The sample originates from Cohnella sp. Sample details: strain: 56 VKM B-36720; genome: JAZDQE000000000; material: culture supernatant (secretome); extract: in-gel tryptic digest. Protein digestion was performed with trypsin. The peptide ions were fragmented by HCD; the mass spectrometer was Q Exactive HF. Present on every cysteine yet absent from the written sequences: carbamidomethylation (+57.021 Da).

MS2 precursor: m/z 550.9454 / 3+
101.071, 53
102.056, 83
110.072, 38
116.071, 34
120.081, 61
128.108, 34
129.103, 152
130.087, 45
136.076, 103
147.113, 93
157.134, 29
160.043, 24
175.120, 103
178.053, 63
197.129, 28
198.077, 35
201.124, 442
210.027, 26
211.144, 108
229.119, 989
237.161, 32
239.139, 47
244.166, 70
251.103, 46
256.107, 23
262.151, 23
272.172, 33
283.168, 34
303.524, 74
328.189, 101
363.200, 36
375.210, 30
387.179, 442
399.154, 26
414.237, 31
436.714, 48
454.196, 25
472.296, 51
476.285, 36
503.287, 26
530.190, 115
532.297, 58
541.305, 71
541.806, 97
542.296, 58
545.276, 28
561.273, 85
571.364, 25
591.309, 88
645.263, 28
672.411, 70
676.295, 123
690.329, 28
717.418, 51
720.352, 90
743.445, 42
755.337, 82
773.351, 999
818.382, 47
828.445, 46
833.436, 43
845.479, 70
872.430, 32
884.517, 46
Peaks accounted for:
175.120	y1 +R
262.151	y2 +S
363.200	y3 +T
476.285	y4 +L
591.309	y5 +D
720.352	y6 +E
833.436	y7 +L
561.273	b6
690.329	b7 +E
818.382	b8 +Q
101.071	immonium Q
102.056	immonium E
110.072	immonium H
Putative IDs: {"GHPPTAEQLEDLTSR": "90%"}
Chemical formula: C69H111N21O26; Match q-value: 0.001; Residues the ladder does not order: G1-A6